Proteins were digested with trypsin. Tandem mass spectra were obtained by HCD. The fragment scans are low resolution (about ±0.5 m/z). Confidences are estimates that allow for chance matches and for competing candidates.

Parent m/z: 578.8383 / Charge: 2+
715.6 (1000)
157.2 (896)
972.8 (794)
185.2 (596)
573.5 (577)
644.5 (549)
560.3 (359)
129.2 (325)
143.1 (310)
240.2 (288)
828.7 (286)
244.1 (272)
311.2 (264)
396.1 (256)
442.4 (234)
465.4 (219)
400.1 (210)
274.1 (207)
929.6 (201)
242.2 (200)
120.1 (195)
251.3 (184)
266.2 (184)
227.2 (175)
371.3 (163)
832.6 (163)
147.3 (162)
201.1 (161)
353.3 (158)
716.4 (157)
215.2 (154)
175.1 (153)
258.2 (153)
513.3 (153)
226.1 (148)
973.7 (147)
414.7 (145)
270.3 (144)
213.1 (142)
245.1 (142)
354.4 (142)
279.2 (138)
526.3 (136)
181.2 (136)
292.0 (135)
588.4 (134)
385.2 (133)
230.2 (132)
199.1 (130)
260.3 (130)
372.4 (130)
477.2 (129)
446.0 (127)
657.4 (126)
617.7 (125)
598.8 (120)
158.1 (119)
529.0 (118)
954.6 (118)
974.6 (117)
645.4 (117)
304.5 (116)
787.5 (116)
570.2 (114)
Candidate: AIGSLAAPTISR (99%)
Modifications: none | Calculated mass: 1155.6612 Da | Error: +0.8 ppm | Explained intensity: 44% | Bond coverage: 7 of 11 | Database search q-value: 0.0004 | Species: Deinococcus radiodurans | Residues the ladder does not order: A1-I2, P8-S11
Ions assigned: a2 or y1-H2O = 157.2, y1 = 175.1, b2 = 185.2, b3 = 242.2, b4-H2O = 311.2, b5 = 442.4, b6 = 513.3, prec-H2O^2 = 570.2, y5 = 573.5, y6 = 644.5, y6 iso1 = 645.4, y7 = 715.6, y7 iso1 = 716.4, y8 = 828.7, y10 = 972.8, y10 iso1 = 973.7